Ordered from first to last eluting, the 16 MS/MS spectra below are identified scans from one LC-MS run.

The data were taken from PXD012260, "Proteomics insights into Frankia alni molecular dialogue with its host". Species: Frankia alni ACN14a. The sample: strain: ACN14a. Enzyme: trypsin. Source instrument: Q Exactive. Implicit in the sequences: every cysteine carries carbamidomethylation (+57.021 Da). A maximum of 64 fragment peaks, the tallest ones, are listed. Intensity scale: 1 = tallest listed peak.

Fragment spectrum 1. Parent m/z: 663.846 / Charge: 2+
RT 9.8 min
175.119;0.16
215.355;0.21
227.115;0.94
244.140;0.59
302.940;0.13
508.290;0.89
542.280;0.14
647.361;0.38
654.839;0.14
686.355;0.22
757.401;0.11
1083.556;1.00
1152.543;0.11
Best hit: SRPAASAPGAAGSAR [90%]
Marked peaks: 175.119 [y1+] | 227.115 [b2-NH3+] | 244.140 [b2+] | 542.280 [y13++] | 654.839 [precursor-H2O++] | 686.355 [y8+] | 757.401 [y9+] | 1083.556 [y13+]

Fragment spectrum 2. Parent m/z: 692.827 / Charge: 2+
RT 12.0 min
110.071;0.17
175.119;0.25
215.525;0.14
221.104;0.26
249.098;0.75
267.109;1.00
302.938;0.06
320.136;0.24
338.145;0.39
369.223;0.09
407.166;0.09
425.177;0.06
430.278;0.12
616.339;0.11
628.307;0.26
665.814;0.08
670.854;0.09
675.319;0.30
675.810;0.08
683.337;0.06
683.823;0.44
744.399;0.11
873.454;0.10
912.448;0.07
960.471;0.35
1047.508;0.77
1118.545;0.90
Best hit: EHWGMPPVFER [90%]
Marked peaks: 110.071 [H immonium] | 175.119 [y1+] | 249.098 [b2-H2O+] | 267.109 [b2+] | 628.307 [y10++] | 683.823 [precursor-H2O++] | 744.399 [y6+] | 1118.545 [y9+]

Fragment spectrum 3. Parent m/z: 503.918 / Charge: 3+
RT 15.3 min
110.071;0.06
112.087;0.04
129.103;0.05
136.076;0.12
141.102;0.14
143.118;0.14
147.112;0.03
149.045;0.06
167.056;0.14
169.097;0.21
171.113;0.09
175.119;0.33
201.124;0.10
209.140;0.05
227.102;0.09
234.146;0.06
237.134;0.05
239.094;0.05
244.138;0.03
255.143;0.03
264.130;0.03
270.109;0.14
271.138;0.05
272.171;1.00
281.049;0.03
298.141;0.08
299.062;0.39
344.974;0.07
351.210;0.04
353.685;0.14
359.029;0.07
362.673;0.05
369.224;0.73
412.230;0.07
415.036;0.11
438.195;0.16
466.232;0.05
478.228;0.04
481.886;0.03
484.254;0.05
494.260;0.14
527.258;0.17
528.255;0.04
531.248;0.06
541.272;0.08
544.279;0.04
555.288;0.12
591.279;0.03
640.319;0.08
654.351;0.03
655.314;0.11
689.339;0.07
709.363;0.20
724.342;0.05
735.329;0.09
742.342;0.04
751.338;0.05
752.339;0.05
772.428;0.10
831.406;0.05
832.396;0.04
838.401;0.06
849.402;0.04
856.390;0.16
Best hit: RSPADQSNVADPPR [99%]
Marked peaks: 112.087 [R-NH3 immonium] | 141.102 [internal PA-CO] | 143.118 [internal VA-CO] | 169.097 [internal PA] | 171.113 [internal VA] | 175.119 [y1+] | 244.138 [b2+] | 255.143 [y2-NH3+] | 264.130 [b5++] | 272.171 [y2+] | 351.210 [y3-H2O+] | 362.673 [b7-H2O++] | 369.224 [y3+] | 412.230 [b4+] | 478.228 [b9++] | 484.254 [y4+] | 527.258 [b5+] | 555.288 [y5+] | 654.351 [y6+] | 655.314 [b6+] | 724.342 [b7-H2O+] | 742.342 [b7+] | 838.401 [y8-NH3+] | 856.390 [b8+]

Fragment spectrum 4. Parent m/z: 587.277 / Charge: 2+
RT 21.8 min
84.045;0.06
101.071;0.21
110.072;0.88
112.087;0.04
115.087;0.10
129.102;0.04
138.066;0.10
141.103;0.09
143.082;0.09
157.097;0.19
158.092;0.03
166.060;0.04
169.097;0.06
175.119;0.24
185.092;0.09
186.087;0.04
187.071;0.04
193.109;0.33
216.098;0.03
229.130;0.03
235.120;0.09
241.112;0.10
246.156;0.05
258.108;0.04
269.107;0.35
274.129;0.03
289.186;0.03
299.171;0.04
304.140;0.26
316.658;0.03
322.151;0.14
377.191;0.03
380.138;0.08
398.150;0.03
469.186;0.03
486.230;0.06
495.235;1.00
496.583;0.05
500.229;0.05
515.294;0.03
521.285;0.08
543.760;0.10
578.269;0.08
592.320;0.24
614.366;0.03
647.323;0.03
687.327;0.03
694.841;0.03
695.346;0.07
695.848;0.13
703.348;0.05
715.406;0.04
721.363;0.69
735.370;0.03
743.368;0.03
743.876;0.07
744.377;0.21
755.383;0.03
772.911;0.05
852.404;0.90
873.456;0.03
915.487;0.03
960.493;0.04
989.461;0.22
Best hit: SPHMEAFQAR [99%]
Marked peaks: 84.045 [E-H2O immonium] | 101.071 [Q immonium] | 110.072 [H immonium] | 112.087 [R-NH3 immonium] | 157.097 [a2+] | 158.092 [y1-NH3+] | 175.119 [y1+] | 185.092 [b2+] | 229.130 [y2-NH3+] | 235.120 [internal PH] | 241.112 [internal HM-CO] | 246.156 [y2+] | 269.107 [internal HM] | 304.140 [b3-H2O+] | 322.151 [b3+] | 380.138 [internal HME-H2O] | 398.150 [internal HME] | 469.186 [internal HMEA] | 486.230 [y8-H2O++] | 495.235 [y8++] | 521.285 [y4+] | 543.760 [y9++] | 578.269 [precursor-H2O++] | 592.320 [y5+] | 703.348 [y6-H2O+] | 721.363 [y6+] | 852.404 [y7+] | 989.461 [y8+]

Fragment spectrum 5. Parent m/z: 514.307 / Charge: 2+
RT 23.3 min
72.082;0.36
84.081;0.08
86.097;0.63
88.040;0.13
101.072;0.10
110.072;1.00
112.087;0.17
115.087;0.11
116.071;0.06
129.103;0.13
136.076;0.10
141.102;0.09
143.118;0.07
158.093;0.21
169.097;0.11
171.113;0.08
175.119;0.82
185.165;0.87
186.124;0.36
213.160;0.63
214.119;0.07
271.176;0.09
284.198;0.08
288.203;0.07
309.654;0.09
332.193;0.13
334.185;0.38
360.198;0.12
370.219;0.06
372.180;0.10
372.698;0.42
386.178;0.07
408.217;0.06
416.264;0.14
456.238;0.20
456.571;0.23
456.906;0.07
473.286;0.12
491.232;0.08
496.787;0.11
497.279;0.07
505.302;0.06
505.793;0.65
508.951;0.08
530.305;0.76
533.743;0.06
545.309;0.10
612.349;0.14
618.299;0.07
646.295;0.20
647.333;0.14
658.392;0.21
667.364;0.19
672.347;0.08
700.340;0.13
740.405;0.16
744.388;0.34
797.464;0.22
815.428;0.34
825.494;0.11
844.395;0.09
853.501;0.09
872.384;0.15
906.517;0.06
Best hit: NVRLEQLR [90%]
Marked peaks: 72.082 [V immonium] | 86.097 [L/I immonium] | 101.072 [Q immonium] | 112.087 [R-NH3 immonium] | 158.093 [y1-NH3+] | 175.119 [y1+] | 186.124 [a2+] | 214.119 [b2+] | 271.176 [y2-NH3+] | 288.203 [y2+] | 370.219 [b3+] | 416.264 [y3+] | 505.302 [precursor-H2O++] | 505.793 [precursor-NH3++] | 545.309 [y4+] | 612.349 [b5+] | 658.392 [y5+] | 740.405 [b6+] | 797.464 [y6-NH3+] | 825.494 [a7+] | 853.501 [b7+]
Probably mixed in: VIAPDTVQGK (2+), giving 213.160 [b2+] | 284.198 [b3+] | 332.193 [y3+] | 647.333 [y6+] | 744.388 [y7+] | 815.428 [y8+]

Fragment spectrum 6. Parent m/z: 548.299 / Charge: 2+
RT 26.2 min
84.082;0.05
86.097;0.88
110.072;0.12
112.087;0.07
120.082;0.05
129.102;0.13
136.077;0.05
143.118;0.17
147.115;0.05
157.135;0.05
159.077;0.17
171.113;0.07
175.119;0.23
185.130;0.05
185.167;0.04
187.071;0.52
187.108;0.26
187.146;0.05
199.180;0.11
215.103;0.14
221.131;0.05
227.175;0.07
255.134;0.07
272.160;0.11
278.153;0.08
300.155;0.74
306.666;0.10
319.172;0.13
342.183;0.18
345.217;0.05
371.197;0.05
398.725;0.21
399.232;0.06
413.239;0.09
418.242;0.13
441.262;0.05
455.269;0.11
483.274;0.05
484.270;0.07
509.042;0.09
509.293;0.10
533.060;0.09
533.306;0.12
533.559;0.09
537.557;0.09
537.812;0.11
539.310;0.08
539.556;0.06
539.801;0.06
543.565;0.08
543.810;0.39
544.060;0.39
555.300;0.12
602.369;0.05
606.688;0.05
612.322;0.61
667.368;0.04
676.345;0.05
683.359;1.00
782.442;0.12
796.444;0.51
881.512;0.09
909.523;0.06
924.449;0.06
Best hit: DALLAGHVGSR [99%]
Marked peaks: 86.097 [L/I immonium] | 110.072 [H immonium] | 112.087 [R-NH3 immonium] | 157.135 [internal AL-CO] | 159.077 [a2+] | 175.119 [y1+] | 185.130 [internal AL] | 187.071 [b2+] | 199.180 [internal LL-CO] | 227.175 [internal LL] | 272.160 [a3+] | 278.153 [y5++] | 300.155 [b3+] | 306.666 [y6++] | 319.172 [y3+] | 342.183 [y7++] | 398.725 [y8++] | 413.239 [b4+] | 418.242 [y4+] | 455.269 [y9++] | 555.300 [y5+] | 612.322 [y6+] | 683.359 [y7+] | 796.444 [y8+] | 909.523 [y9+]

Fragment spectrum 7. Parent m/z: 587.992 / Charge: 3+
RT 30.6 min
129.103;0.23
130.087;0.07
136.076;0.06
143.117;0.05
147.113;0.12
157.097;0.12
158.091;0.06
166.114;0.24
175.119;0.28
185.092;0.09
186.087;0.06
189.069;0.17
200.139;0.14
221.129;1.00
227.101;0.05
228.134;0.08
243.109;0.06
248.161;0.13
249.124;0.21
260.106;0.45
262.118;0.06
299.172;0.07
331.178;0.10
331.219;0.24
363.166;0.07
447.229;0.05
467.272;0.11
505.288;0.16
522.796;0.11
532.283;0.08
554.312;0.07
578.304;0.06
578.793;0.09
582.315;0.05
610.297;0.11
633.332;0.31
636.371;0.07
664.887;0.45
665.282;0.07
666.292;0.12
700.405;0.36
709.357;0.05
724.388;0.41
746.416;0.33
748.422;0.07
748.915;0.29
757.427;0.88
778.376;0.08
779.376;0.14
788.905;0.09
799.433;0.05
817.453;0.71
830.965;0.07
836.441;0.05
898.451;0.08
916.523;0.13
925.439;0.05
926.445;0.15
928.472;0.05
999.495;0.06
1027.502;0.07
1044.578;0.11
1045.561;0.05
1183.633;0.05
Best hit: TFNAGVKVEVATVDRR [99%]
Marked peaks: 129.103 [internal GV-CO] | 157.097 [internal GV] | 158.091 [y1-NH3+] | 166.114 [y2++] | 175.119 [y1+] | 186.087 [internal NA] | 221.129 [a2+] | 228.134 [internal AGV] | 243.109 [internal NAG] | 249.124 [b2+] | 262.118 [internal FN] | 331.219 [y2+] | 363.166 [b3+] | 467.272 [y13+++] | 505.288 [y14+++] | 522.796 [y9++] | 554.312 [y15+++] | 582.315 [precursor-NH3+++] | 636.371 [y11++] | 664.887 [y12++] | 700.405 [y13++] | 748.422 [y14-H2O++] | 748.915 [y14-NH3++] | 757.427 [y14++] | 817.453 [b8+] | 830.965 [y15++] | 1044.578 [y9+] | 1045.561 [b10+]

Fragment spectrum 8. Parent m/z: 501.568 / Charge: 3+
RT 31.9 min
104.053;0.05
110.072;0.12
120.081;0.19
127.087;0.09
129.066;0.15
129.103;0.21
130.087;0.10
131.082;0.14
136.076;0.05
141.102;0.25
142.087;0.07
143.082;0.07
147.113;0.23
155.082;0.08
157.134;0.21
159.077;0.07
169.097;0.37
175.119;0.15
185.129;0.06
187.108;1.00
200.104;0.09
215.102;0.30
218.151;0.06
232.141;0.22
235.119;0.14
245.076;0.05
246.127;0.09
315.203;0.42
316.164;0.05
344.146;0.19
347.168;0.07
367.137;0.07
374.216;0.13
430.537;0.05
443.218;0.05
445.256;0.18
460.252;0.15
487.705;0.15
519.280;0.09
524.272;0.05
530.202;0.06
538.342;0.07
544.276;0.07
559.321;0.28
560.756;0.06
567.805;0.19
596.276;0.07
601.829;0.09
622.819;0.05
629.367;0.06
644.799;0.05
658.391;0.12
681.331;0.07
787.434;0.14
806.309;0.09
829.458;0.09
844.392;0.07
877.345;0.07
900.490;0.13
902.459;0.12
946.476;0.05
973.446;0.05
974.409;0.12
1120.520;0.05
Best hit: DVPAFEYHNDPAK [99%]
Marked peaks: 110.072 [H immonium] | 120.081 [F immonium] | 129.103 [y1-H2O+] | 130.087 [y1-NH3+] | 136.076 [Y immonium] | 147.113 [y1+] | 187.108 [a2+] | 215.102 [b2+] | 218.151 [y2+] | 315.203 [y3+] | 316.164 [internal PAF] | 367.137 [internal HND] | 530.202 [internal YHND] | 544.276 [y5+] | 560.756 [y9++] | 596.276 [y10++] | 644.799 [y11++] | 681.331 [y6+] | 844.392 [y7+] | 973.446 [y8+] | 1120.520 [y9+]

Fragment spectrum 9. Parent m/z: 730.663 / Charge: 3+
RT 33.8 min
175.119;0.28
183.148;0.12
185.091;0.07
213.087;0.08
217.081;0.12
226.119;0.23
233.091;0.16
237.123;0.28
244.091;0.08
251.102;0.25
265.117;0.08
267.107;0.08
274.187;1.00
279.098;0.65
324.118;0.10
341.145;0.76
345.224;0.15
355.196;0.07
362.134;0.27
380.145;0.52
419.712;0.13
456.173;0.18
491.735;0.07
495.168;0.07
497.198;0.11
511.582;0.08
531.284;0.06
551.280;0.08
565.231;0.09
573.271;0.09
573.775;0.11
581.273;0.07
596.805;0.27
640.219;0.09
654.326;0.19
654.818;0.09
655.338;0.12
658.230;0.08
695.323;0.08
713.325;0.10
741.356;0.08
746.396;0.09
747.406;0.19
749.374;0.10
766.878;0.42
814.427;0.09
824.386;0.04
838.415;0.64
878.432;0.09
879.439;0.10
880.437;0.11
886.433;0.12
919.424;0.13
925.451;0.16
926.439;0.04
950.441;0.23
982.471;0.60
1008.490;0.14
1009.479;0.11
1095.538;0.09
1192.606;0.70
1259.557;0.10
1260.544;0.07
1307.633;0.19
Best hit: YDTYDPQDPIGSPSGHADVR [99%]
Marked peaks: 175.119 [y1+] | 185.091 [internal SP] | 213.087 [internal DP] | 217.081 [internal DT] | 226.119 [internal PQ] | 237.123 [internal TY-CO] | 244.091 [internal QD] | 251.102 [a2+] | 265.117 [internal TY] | 274.187 [y2+] | 279.098 [b2+] | 341.145 [internal DPQ] | 355.196 [internal PIGS] | 362.134 [b3-H2O+] | 380.145 [b3+] | 419.712 [y8++] | 456.173 [internal DPQD] | 491.735 [y10++] | 495.168 [internal DTYD] | 551.280 [internal PQDPI] | 596.805 [y12++] | 640.219 [b5-H2O+] | 654.326 [y6+] | 658.230 [b5+] | 741.356 [y7+] | 766.878 [y15++] | 824.386 [y16++] | 838.415 [y8+] | 925.451 [y9+] | 982.471 [y10+] | 1095.538 [y11+] | 1192.606 [y12+] | 1307.633 [y13+]

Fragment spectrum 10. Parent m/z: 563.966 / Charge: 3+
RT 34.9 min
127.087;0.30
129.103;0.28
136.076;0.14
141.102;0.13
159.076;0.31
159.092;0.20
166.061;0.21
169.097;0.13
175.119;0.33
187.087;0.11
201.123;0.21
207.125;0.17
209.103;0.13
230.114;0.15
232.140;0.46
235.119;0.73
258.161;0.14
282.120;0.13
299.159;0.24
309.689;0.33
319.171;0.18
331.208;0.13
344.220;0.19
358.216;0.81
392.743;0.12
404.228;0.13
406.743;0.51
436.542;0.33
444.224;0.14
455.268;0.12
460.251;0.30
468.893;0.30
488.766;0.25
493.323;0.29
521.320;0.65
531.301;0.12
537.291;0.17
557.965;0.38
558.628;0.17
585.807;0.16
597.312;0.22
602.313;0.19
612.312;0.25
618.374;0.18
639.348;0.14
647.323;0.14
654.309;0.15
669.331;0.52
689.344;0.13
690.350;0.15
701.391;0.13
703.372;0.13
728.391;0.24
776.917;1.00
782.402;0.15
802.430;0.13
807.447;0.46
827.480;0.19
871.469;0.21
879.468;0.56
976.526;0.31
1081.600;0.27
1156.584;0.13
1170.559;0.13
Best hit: HPAMRPLADEAAALAR [90%]
Marked peaks: 175.119 [y1+] | 207.125 [a2+] | 235.119 [b2+] | 557.965 [precursor-H2O+++] | 690.350 [b6+] | 701.391 [y7+] | 728.391 [y14++] | 776.917 [y15++]
Probably mixed in: ARPPVPPPPIGPAPDGR (3+), giving 232.140 [y2+] | 521.320 [b5+] | 612.312 [y6+] | 618.374 [b6+] | 669.331 [y7+] | 879.468 [y9+] | 976.526 [y10+]

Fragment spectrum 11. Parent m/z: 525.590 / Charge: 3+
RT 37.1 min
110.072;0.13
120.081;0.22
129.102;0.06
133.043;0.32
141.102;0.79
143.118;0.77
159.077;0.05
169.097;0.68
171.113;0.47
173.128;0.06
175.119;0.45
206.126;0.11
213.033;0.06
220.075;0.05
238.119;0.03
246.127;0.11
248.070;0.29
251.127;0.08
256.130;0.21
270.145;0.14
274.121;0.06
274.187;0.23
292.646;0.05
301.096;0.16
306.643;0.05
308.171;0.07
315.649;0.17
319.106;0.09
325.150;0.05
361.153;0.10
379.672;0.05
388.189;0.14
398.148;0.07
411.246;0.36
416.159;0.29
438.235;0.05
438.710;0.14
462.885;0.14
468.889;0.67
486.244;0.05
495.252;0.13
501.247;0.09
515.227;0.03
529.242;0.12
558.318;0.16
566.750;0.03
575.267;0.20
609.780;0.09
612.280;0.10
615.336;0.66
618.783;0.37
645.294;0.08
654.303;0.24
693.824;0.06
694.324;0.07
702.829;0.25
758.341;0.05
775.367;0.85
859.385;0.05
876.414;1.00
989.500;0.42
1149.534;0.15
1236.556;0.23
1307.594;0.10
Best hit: VAPASCLTCGFHVR [99%]
Marked peaks: 110.072 [H immonium] | 120.081 [F immonium] | 133.043 [C(cam) immonium] | 141.102 [internal AP-CO] | 143.118 [a2+] | 159.077 [internal AS] | 169.097 [internal AP] | 171.113 [b2+] | 175.119 [y1+] | 206.126 [y3++] | 220.075 [internal SC-CO] | 238.119 [internal PAS-H2O] | 246.127 [internal CL-CO] | 248.070 [internal SC] | 256.130 [internal PAS] | 274.121 [internal CL] | 274.187 [y2+] | 301.096 [internal ASC-H2O] | 308.171 [y5++] | 319.106 [internal ASC] | 361.153 [internal SCL] | 379.672 [y6-NH3++] | 388.189 [y6++] | 411.246 [y3+] | 416.159 [internal PASC] | 438.710 [y7++] | 468.889 [y12+++] | 486.244 [y8-H2O++] | 495.252 [y8++] | 529.242 [internal PASCL] | 558.318 [y4+] | 566.750 [y9-NH3++] | 575.267 [y9++] | 609.780 [y10-H2O++] | 615.336 [y5+] | 618.783 [y10++] | 645.294 [y11-H2O++] | 654.303 [y11++] | 693.824 [y12-H2O++] | 694.324 [y12-H2O++ 13C] | 702.829 [y12++] | 758.341 [y6-NH3+] | 775.367 [y6+] | 859.385 [y7-NH3+] | 876.414 [y7+] | 989.500 [y8+] | 1149.534 [y9+] | 1236.556 [y10+] | 1307.594 [y11+]

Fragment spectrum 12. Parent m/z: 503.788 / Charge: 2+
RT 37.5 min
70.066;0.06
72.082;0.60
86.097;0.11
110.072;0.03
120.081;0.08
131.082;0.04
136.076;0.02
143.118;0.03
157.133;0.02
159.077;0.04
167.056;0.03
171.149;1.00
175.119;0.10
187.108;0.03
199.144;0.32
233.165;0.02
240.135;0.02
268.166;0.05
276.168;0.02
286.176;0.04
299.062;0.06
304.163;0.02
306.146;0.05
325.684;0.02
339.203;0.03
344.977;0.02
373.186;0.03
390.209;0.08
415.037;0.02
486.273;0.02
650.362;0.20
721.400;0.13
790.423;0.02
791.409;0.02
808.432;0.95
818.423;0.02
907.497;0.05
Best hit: VVSAFLNTR [99%]
Marked peaks: 72.082 [V immonium] | 86.097 [L/I immonium] | 120.081 [F immonium] | 131.082 [internal SA-CO] | 159.077 [internal SA] | 171.149 [a2+] | 175.119 [y1+] | 187.108 [internal VS] | 199.144 [b2+] | 268.166 [b3-H2O+] | 276.168 [y2+] | 286.176 [b3+] | 306.146 [internal SAF] | 325.684 [y5++] | 339.203 [b4-H2O+] | 373.186 [y3-NH3+] | 390.209 [y3+] | 486.273 [b5-H2O+] | 650.362 [y5+] | 721.400 [y6+] | 790.423 [y7-H2O+] | 791.409 [y7-NH3+] | 808.432 [y7+] | 907.497 [y8+]

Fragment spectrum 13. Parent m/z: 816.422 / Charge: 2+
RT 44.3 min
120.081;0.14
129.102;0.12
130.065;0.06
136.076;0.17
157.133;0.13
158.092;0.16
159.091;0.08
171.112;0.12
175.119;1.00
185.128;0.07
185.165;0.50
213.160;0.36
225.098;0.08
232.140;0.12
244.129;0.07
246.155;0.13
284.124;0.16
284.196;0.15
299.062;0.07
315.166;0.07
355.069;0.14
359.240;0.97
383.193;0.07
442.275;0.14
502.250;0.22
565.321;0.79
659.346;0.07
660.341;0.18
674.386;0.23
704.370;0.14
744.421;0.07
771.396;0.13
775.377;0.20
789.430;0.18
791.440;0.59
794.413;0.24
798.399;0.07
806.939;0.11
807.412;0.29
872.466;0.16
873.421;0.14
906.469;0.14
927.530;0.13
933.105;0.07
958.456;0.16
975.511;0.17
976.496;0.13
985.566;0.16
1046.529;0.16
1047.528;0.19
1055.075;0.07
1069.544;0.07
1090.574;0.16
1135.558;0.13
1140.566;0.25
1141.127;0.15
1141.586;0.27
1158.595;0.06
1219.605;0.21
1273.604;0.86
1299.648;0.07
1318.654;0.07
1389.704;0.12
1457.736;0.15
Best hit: SGTAADALRDTVDLAR [90%]
Marked peaks: 157.133 [internal AL-CO] | 158.092 [y1-NH3+] | 175.119 [y1+] | 185.128 [internal AL] | 246.155 [y2+] | 359.240 [y3+] | 565.321 [y10++] | 674.386 [y6+] | 771.396 [y7-H2O+] | 807.412 [precursor-H2O++] | 958.456 [b10+] | 1140.566 [b12-H2O+] | 1158.595 [b12+] | 1273.604 [b13+] | 1457.736 [b15+]
Probably mixed in: SGVAVEDYQLEPVAR (2+), giving 244.129 [b3+] | 315.166 [b4+] | 442.275 [y4+] | 1219.605 [y10+] | 1389.704 [y12+]

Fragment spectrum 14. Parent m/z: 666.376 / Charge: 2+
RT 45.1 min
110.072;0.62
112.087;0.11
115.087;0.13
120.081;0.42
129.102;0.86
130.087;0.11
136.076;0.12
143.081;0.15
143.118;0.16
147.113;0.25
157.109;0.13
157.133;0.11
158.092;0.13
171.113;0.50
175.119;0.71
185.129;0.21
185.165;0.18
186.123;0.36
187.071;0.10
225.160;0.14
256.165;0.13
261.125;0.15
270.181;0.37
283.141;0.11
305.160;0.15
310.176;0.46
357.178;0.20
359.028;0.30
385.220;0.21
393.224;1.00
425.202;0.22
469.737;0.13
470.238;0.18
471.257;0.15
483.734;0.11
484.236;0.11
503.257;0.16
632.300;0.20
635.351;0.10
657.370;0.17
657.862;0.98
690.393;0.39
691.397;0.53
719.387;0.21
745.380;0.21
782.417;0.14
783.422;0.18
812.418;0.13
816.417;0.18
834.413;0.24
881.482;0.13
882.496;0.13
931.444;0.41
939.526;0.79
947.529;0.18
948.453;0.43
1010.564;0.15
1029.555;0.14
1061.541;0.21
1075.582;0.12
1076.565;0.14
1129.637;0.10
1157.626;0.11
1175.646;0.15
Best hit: RVEGLVGIDAFR [99%]
Marked peaks: 112.087 [R-NH3 immonium] | 120.081 [F immonium] | 157.109 [y1-H2O+] | 158.092 [y1-NH3+] | 175.119 [y1+] | 270.181 [internal GLV] | 305.160 [y2-NH3+] | 357.178 [internal GIDA] | 385.220 [b3+] | 393.224 [y3+] | 657.370 [precursor-H2O++] | 657.862 [precursor-NH3++] | 939.526 [b9+] | 947.529 [y9+] | 1010.564 [b10+] | 1076.565 [y10+] | 1129.637 [a11+] | 1157.626 [b11+] | 1175.646 [y11+]
Probably mixed in: AALM(+15.99)DALEAAADR (2+), giving 143.081 [b2+] | 256.165 [b3+] | 503.257 [y5+] | 632.300 [y6+] | 745.380 [y7+] | 816.417 [y8+] | 931.444 [y9+]

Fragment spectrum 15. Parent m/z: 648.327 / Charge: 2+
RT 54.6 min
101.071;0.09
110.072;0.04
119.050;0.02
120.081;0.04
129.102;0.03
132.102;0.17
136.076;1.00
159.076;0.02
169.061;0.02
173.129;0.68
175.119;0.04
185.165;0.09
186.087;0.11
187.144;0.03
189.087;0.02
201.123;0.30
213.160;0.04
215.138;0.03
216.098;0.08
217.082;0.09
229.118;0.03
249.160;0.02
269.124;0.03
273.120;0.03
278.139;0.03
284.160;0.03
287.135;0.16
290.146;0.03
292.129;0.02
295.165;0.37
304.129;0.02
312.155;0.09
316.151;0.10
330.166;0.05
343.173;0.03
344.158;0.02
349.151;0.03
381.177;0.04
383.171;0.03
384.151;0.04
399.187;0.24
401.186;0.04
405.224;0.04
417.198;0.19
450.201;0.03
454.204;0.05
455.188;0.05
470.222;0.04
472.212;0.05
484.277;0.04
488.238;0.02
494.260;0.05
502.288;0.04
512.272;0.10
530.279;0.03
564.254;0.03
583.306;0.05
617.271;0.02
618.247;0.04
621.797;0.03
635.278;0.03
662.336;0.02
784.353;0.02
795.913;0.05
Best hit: SIDTIANTGQYL [99%]
Marked peaks: 101.071 [Q immonium] | 132.102 [y1+] | 136.076 [Y immonium] | 159.076 [internal TG] | 173.129 [a2+] | 186.087 [internal AN] | 187.144 [internal TI-CO] | 189.087 [internal DT-CO] | 201.123 [b2+] | 215.138 [internal TI] | 216.098 [internal NT] | 217.082 [internal DT] | 229.118 [internal ID] | 269.124 [internal ANT-H2O] | 273.120 [internal NTG] | 287.135 [internal ANT] | 292.129 [internal QY] | 295.165 [y2+] | 312.155 [internal IDT-H2O] | 316.151 [b3+] | 330.166 [internal IDT] | 344.158 [internal ANTG] | 349.151 [internal GQY] | 399.187 [b4-H2O+] | 417.198 [b4+] | 450.201 [internal TGQY] | 502.288 [a5+] | 512.272 [b5-H2O+] | 530.279 [b5+] | 583.306 [b6-H2O+]

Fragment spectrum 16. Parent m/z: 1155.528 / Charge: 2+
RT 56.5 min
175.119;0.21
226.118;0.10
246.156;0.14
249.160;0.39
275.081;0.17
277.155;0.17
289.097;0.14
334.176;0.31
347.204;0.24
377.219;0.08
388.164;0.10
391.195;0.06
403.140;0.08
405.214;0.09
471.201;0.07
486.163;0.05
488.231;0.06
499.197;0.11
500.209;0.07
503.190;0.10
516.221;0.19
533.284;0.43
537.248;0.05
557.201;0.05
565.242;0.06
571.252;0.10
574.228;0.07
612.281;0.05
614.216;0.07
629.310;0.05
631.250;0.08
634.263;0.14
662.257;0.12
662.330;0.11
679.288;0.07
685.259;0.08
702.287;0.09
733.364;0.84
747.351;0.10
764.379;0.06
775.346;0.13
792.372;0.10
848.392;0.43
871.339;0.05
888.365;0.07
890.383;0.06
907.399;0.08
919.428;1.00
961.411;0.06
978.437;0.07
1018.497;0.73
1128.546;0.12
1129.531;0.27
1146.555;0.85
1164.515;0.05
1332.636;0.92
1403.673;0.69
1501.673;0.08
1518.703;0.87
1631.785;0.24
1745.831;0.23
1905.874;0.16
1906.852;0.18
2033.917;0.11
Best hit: YIGACNLDAWQVADAEWTAR [90%]
Marked peaks: 175.119 [y1+] | 246.156 [y2+] | 249.160 [a2+] | 275.081 [internal CN] | 277.155 [b2+] | 289.097 [internal GAC] | 334.176 [b3+] | 347.204 [y3+] | 377.219 [a4+] | 388.164 [internal CNL] | 403.140 [internal GACN] | 405.214 [b4+] | 503.190 [internal CNLD] | 533.284 [y4+] | 537.248 [a5+] | 565.242 [b5+] | 662.257 [b6-NH3+] | 662.330 [y5+] | 679.288 [b6+] | 733.364 [y6+] | 764.379 [a7+] | 775.346 [b7-NH3+] | 792.372 [b7+] | 848.392 [y7+] | 907.399 [b8+] | 919.428 [y8+] | 961.411 [b9-NH3+] | 978.437 [b9+] | 1018.497 [y9+] | 1128.546 [y10-H2O+] | 1129.531 [y10-NH3+] | 1146.555 [y10+] | 1164.515 [b10+] | 1332.636 [y11+] | 1403.673 [y12+] | 1501.673 [y13-NH3+] | 1518.703 [y13+] | 1631.785 [y14+] | 1745.831 [y15+] | 1905.874 [y16+] | 2033.917 [y18+]